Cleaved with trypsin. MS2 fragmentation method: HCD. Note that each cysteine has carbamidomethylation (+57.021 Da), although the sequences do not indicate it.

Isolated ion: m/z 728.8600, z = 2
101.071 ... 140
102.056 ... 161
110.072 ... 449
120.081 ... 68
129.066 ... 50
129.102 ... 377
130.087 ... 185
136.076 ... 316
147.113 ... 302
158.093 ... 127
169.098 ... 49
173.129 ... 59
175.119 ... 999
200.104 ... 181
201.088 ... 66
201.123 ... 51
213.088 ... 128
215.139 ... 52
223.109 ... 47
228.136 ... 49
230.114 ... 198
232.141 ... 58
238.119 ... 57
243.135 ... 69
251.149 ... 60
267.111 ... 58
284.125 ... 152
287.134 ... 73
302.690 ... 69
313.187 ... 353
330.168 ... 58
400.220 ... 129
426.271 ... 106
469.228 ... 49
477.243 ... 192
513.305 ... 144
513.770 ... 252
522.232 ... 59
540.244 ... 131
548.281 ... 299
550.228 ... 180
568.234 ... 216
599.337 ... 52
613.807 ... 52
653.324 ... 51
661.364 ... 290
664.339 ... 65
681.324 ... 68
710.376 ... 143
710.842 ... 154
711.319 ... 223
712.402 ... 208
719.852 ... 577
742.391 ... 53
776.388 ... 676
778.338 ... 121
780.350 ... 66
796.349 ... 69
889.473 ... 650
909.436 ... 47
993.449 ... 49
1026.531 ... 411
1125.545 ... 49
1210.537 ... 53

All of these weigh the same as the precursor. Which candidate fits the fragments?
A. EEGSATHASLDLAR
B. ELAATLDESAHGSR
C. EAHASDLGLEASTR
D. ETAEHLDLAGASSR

D, sequence ETAEHLDLAGASSR.

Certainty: very strong
Peaks accounted for: 175.119 y1+; 477.243 y5+; 548.281 y6+; 661.364 y7+; 776.388 y8+; 889.473 y9+; 1026.531 y10+; 513.770 y10++; 613.807 y12++; 664.339 y13++; 568.234 b5+; 681.324 b6+; 796.349 b7+; 909.436 b8+; 158.093 y1-NH3+; 213.088 b2-H2O+; 284.125 b3-H2O+; 550.228 b5-H2O+; 778.338 b7-H2O+; 102.056 a1+; 540.244 a5+; 653.324 a6+; 719.852 precursor-H2O++; 101.071 int. AG-CO; 129.066 int. AG; 200.104 int. AGA; 201.088 int. AE; 251.149 int. HL; 267.111 int. EH; 287.134 int. AGAS; 313.187 int. LAGA; 110.072 immonium H